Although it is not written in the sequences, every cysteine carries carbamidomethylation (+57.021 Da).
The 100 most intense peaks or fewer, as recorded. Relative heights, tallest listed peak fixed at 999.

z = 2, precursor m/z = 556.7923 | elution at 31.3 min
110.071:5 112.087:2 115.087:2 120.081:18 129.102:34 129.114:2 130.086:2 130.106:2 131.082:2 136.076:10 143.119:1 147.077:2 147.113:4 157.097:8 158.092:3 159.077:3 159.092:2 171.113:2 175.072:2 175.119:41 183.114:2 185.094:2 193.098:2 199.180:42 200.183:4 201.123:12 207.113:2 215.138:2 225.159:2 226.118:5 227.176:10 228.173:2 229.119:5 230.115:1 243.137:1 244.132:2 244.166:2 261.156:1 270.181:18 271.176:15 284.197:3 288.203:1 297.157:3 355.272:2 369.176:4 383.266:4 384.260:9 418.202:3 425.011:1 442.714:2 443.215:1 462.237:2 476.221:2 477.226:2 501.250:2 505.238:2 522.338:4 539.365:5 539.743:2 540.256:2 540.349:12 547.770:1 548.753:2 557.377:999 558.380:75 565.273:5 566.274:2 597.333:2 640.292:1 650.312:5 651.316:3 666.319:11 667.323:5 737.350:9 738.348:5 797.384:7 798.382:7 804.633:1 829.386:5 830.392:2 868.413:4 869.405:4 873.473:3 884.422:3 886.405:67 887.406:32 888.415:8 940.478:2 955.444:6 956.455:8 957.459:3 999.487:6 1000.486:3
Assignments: y1 at 175.119 | y3 at 418.202 | y4 at 565.273 | y5 at 666.319 | y6 at 829.386 | y7 at 886.405 | y8 at 999.487 | b2 at 227.176 | b3 at 284.197 | y1-NH3 at 158.092 | a2 at 199.180 | internal-IG-CO at 143.119 | internal-IG at 171.113 | R-NH3 immonium at 112.087 | F immonium at 120.081 | R immonium at 129.114 | Y immonium at 136.076 | a2 isotope at 200.183 | y4 isotope at 566.274 | y5 isotope at 667.323 | y6 isotope at 830.392 | y7 isotope at 887.406 | y7 2nd isotope at 888.415 | y8 isotope at 1000.486
Rank 1: LIGYTFQDR
Chance of being right: 0.99
Molecular formula: C51H77N13O15 | Monoisotopic mass: 1111.5662 Da | Backbone bonds with an ion: 7 of 8 | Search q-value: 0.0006 | Taxon: Homo sapiens | Precursor neutral mass: 1111.570 Da | Residues the ladder does not order: Q7-D8

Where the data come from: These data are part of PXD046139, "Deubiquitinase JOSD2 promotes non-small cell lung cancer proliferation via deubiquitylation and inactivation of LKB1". In terms of species, the sample is from Homo sapiens. The peptides result from digestion with trypsin. Fragmentation: HCD; instrument: Q Exactive Plus.